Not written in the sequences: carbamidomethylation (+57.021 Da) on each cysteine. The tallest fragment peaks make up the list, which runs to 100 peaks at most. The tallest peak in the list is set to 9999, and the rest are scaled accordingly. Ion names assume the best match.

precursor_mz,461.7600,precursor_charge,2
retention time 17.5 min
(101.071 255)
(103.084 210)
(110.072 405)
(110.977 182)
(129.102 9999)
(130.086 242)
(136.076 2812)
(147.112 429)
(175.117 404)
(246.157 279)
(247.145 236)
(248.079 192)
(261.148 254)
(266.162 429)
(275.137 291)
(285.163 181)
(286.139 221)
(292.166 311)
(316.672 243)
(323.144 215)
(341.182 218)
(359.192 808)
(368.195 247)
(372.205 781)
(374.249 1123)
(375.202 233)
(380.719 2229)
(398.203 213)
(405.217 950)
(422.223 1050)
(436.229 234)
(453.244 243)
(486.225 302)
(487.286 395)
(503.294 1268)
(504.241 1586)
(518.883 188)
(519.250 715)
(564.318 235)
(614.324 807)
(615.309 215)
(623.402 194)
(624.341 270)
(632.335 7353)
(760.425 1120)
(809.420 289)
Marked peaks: 101.071 Imm-Q; 110.072 Imm-H; 129.102 y1-H2O; 130.086 y1-NH3; 147.112 y1; 341.182 y3-H2O; 359.192 y3; 368.195 y6-NH3++; 405.217 y7++; 436.229 b4; 453.244 prec-NH3++; 487.286 y4; 564.318 b5; 624.341 y5; 809.420 y7
Peptide candidates:
#1 IGQHKPDK - probable
PTMs: none
Chemical formula: C40H67N13O12
Calculated monoisotopic mass: 921.5032 Da
Precursor error: +2.4 ppm
Cleavages seen: 5 of 7
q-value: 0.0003
Protein: Acyl-CoA synthetase short-chain family member 3, mitochondrial (ACSS3, Q9H6R3)
Location: 244-251
Stretches of unproven order: G2-Q3, P6-D7

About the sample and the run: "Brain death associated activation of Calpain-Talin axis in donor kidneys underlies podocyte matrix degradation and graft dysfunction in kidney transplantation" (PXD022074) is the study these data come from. Taxonomy: Homo sapiens. Conditions of this sample: run type: fraction series; material: kidney cortex biopsy, pooled; fraction: gel slice 07. The digest was prepared with trypsin. Acquisition was done on Q Exactive HF.